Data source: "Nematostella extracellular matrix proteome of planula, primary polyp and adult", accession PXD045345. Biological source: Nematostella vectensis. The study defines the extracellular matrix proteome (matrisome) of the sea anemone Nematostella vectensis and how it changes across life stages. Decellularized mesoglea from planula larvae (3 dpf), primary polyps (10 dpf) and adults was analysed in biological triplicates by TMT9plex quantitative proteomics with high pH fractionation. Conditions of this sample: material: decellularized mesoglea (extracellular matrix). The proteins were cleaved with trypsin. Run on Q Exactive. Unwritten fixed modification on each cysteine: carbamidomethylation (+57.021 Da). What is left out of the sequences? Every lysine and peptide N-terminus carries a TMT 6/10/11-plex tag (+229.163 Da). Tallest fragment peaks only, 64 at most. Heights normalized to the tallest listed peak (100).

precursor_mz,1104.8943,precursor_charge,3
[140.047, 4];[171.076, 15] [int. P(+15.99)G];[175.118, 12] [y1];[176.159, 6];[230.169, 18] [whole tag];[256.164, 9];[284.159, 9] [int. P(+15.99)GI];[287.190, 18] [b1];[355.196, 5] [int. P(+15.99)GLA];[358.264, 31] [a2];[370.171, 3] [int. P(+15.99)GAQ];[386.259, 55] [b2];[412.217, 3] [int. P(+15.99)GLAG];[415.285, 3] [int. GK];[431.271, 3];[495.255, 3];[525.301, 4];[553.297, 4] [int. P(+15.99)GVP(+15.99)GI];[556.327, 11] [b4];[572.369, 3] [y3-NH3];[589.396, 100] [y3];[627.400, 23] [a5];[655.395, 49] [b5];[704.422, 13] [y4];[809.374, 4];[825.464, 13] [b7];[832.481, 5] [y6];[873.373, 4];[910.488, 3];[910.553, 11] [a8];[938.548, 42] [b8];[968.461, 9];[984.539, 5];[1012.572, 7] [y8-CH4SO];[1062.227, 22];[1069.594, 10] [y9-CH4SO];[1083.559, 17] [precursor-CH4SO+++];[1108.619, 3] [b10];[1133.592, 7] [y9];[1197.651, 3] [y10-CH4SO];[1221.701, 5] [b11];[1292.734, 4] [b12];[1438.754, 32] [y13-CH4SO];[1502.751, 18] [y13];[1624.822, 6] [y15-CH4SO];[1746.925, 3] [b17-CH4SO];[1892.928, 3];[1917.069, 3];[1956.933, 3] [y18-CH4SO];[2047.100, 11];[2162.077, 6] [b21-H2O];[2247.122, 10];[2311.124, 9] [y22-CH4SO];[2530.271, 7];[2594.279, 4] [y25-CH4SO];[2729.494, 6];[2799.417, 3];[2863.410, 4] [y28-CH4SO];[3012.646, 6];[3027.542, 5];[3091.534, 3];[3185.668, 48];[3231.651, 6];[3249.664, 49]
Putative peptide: GVP(+15.99)GVP(+15.99)GIP(+15.99)GLAGM(+15.99)QGEP(+15.99)GAQGPM(+15.99)GADGKR (0.55); else GVP(+15.99)GVP(+15.99)GIP(+15.99)GLAGM(+15.99)QGEP(+15.99)GAQGP(+15.99)MGADGKR (0.20)
Precursor neutral mass: 3311.661 Da